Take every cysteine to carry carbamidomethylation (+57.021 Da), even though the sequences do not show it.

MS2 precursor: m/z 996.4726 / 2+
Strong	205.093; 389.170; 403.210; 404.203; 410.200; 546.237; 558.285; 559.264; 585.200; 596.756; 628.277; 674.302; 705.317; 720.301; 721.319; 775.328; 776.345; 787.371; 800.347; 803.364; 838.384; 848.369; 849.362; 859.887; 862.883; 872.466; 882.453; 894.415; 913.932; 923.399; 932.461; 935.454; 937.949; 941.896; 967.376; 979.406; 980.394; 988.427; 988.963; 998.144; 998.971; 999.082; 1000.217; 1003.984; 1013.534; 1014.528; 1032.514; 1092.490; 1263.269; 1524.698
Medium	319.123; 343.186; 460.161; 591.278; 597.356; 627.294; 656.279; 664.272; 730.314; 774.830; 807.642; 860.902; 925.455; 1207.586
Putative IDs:
1. LTTDQDLLLMQEGMPMR [secure]
Mods: none | Calculated mass: 1990.9526 Da | Mass error: -11.0 ppm | Explained intensity: 29% | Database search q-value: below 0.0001 | Observed mass: 1990.931 Da | Order not fixed by the main ion series: L1-Q5, G13-M14, P15-R17
Fragment annotation:
mz,ion
403.210,y3
460.161,internal-TDQD
559.264,b5
591.278,y5
656.279,b6-H2O
674.302,b6
720.301,y6
787.371,b7
848.369,y7
882.453,b8-H2O
979.406,y8
1013.534,b9
1092.490,y9

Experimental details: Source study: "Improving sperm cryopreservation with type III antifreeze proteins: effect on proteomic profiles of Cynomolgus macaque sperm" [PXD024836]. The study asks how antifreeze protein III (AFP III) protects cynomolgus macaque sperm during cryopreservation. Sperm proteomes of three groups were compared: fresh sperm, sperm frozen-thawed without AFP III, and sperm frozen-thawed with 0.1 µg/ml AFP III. Experimental condition: organism: Macaca fascicularis; material: sperm. Digestion protease: trypsin. Tandem mass spectra were obtained on timsTOF Pro.